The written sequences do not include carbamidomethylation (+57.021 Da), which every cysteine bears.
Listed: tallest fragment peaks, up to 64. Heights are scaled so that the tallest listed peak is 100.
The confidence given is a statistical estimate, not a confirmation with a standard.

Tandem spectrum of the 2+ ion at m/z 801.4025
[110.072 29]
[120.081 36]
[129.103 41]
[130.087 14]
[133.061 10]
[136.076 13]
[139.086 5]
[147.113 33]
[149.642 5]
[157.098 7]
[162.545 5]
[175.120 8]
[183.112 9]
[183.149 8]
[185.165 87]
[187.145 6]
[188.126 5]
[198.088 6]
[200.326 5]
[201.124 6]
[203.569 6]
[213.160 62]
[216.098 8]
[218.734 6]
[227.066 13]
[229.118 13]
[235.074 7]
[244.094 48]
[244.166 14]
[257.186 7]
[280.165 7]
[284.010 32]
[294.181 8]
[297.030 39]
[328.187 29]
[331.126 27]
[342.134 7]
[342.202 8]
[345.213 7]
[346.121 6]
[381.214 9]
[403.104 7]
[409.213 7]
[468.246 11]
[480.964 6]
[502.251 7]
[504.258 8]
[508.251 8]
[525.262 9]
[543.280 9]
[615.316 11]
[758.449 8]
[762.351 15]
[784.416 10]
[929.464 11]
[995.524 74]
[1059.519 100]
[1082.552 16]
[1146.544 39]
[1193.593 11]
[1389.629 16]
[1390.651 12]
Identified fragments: 120.081 (immonium F), 129.103 (y1-H2O), 130.087 (y1-NH3), 147.113 (y1), 183.112 (int TV-H2O), 185.165 (a2), 198.088 (int QS-H2O), 201.124 (int TV), 213.160 (b2), 216.098 (int QS), 229.118 (int LD), 244.094 (int DQ), 294.181 (y2), 328.187 (b3), 331.126 (int DQS), 381.214 (y3), 468.246 (y4), 525.262 (b5-H2O), 543.280 (b5), 615.316 (y5), 762.351 (y6), 995.524 (y9-CH4SO), 1059.519 (y9), 1082.552 (y10-CH4SO), 1146.544 (y10), 1389.629 (y12)
Peptide: VLDQSPTVM(ox)FSSFK
Conf.: near certain
Mods: oxidation on M9; Calculated monoisotopic mass: 1600.7807 Da; Species: Homo sapiens

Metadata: Biological source: Homo sapiens. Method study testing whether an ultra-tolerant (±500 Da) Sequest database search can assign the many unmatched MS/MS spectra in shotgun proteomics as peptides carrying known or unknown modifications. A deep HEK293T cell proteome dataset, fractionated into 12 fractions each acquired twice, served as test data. Recorded for this sample: strain: HEK293T; material: cells; method: Q Exactive, data-dependent MS/MS. The protease used was trypsin. Precursor fragmentation: HCD.